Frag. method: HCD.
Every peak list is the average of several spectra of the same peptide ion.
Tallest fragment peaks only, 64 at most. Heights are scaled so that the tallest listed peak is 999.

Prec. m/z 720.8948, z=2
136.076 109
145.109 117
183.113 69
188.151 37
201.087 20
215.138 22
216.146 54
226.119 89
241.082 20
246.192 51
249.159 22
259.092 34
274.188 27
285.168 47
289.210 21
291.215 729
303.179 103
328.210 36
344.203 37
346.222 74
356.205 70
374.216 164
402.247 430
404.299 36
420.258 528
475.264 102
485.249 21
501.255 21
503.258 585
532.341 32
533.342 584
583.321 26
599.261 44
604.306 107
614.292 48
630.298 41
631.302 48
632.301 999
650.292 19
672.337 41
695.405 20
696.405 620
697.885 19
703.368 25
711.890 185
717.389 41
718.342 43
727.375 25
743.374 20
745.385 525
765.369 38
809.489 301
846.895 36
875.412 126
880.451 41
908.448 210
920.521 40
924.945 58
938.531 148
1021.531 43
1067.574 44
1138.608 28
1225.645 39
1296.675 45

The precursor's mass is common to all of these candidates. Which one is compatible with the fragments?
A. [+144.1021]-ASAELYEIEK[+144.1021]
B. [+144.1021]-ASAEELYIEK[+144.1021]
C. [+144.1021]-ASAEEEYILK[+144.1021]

Option: B; peptide: [+144.1021]-ASAEELYIEK[+144.1021]. Looking at matched b and y ions, we get 13 for A, 17 for B and 12 for C.

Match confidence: near certain
Peak assignments:
* 291.22 = y1
* 420.26 = y2
* 533.34 = y3
* 696.41 = y4
* 809.49 = y5
* 938.53 = y6
* 1067.57 = y7
* 1138.61 = y8
* 1225.65 = y9
* 216.15 = b1
* 303.18 = b2
* 374.22 = b3
* 503.26 = b4
* 632.30 = b5
* 745.39 = b6
* 908.45 = b7
* 1021.53 = b8
* 274.19 = y1-17
* 402.25 = y2-18
* 920.52 = y6-18
* 285.17 = b2-18
* 356.21 = b3-18
* 485.25 = b4-18
* 614.29 = b5-18
* 727.38 = b6-18
* 188.15 = a1
* 346.22 = a3
* 475.26 = a4
* 604.31 = a5
* 717.39 = a6
* 880.45 = a7
* 711.89 = parent-18^2
* 201.09 = int(AE)
* 241.08 = int(EE-18)
* 259.09 = int(EE)
* 136.08 = imm(Y)
* 145.11 = whole tag